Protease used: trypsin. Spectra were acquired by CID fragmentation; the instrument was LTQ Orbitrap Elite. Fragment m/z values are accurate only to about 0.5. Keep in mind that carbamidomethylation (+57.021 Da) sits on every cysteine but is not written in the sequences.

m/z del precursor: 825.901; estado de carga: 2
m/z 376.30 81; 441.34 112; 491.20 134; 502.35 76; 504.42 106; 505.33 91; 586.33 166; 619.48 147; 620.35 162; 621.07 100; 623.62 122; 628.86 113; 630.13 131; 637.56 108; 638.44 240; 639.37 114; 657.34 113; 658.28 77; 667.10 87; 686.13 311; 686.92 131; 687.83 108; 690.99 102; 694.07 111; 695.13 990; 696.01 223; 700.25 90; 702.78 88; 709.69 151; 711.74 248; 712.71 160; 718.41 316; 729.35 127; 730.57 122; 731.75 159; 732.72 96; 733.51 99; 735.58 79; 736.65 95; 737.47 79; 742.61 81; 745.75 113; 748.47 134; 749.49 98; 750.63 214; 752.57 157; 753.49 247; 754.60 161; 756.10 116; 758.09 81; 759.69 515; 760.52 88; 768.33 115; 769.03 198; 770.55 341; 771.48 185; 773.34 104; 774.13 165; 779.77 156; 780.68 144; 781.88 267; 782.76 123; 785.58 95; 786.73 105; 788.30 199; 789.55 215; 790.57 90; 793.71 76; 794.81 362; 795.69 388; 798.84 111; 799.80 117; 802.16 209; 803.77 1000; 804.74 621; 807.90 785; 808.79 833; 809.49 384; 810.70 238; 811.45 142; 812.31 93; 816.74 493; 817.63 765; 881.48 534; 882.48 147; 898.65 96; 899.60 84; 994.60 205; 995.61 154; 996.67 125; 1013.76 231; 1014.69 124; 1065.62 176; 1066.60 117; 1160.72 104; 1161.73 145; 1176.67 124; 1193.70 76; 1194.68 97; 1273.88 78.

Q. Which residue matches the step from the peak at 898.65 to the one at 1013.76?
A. The two peaks differ by 115.11; this matches aspartate (D), residue mass 115.03.

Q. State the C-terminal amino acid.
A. Aspartate, i.e. D.

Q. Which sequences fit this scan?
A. NTNKQAIKDFLDED 0.99

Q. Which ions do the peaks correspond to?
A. 491.20 = y_4 | 638.44 = y_5 | 753.49 = y_6 | 881.48 = y_7 | 994.60 = y_8 | 1065.62 = y_9 | 1193.70 = y_10 | 718.41 = y_12++ | 586.33 = b_5 | 657.34 = b_6 | 770.55 = b_7 | 898.65 = b_8 | 1013.76 = b_9 | 1160.72 = b_10 | 1273.88 = b_11 | 695.13 = b_12++ | 759.69 = b_13++ | 735.58 = y_6-H2O | 752.57 = b_7-H2O | 441.34 = b_4-NH3 or y_7++ | 816.74 = parent-H2O++ | 771.48 = b_7 iso1 | 882.48 = y_7 iso1 | 1014.69 = b_9 iso1 | 1066.60 = y_9 iso1

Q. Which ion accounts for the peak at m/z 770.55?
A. m/z 770.55 = b_7; the first 7 residues (NTNKQAI), charge 1+.

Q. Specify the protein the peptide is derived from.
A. Regulatory protein MsrR (msrR, Q931S1), residues 314 to 327.

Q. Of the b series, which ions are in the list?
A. b5, b6, b7, b8, b9, b10, b11, b12 and b13.